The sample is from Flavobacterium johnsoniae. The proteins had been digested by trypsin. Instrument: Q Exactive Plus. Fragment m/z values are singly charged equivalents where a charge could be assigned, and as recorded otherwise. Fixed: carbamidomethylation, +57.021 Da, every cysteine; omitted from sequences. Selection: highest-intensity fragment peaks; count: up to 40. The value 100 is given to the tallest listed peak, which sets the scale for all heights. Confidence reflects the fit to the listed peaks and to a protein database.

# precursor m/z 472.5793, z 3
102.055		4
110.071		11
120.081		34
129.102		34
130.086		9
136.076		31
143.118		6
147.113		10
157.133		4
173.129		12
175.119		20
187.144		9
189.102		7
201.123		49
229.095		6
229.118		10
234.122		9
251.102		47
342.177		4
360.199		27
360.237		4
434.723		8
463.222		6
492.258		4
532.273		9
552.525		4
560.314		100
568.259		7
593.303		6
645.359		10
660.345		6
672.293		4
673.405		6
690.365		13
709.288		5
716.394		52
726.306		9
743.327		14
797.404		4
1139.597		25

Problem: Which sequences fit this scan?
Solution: NNLTDNAISIGQR (99%)

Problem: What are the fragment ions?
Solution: [(175.12, "y1"), (229.10, "b2"), (342.18, "b3"), (360.20, "y3"), (560.31, "y5"), (672.29, "b6"), (673.41, "y6"), (726.31, "b7-NH3"), (743.33, "b7")]